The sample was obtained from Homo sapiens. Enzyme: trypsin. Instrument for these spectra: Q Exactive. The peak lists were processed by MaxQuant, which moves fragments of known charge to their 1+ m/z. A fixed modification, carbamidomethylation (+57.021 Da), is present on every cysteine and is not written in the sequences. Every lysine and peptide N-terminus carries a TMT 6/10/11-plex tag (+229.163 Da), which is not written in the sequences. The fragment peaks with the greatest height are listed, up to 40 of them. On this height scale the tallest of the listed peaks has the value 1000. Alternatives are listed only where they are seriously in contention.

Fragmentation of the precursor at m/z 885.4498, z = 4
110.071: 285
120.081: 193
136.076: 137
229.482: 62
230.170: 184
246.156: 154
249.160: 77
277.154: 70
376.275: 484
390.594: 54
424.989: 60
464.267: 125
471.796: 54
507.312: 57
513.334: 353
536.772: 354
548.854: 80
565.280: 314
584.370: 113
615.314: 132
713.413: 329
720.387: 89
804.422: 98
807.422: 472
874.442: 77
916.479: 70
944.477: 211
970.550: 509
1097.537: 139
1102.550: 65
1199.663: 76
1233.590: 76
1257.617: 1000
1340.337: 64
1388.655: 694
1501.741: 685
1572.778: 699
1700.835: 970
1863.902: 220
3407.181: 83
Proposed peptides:
1) AYAANSHQGQMLAQYIESFTQGSIEAHK (0.99)
Modifications: only the fixed ones
Theoretical neutral mass: 3537.7716 Da
Intensity explained: 88%
Backbone bonds with an ion: 18 of 27
Taxon: Homo sapiens
Order not fixed by the main ion series: A1-Y2, A3-N5, I16-F19, T20-Q21, G22-I24
Peak labels:
110.071: 285 immonium H
120.081: 193 immonium F
136.076: 137 immonium Y
229.482: 62 unassigned
230.170: 184 intact tag
246.156: 154 unassigned
249.160: 77 YI-CO internal
277.154: 70 YI internal
376.275: 484 y1
390.594: 54 unassigned
424.989: 60 unassigned
464.267: 125 b2
471.796: 54 unassigned
507.312: 57 a3
513.334: 353 y2
536.772: 354 b8(2+)
548.854: 80 unassigned
565.280: 314 b9(2+)
584.370: 113 y3
615.314: 132 unassigned
713.413: 329 y4
720.387: 89 b5
804.422: 98 unassigned
807.422: 472 b6
874.442: 77 unassigned
916.479: 70 a7
944.477: 211 b7
970.550: 509 y7
1097.537: 139 unassigned
1102.550: 65 unassigned
1199.663: 76 y9
1233.590: 76 unassigned
1257.617: 1000 b10
1340.337: 64 unassigned
1388.655: 694 b11
1501.741: 685 b12
1572.778: 699 b13
1700.835: 970 b14
1863.902: 220 b15
3407.181: 83 unassigned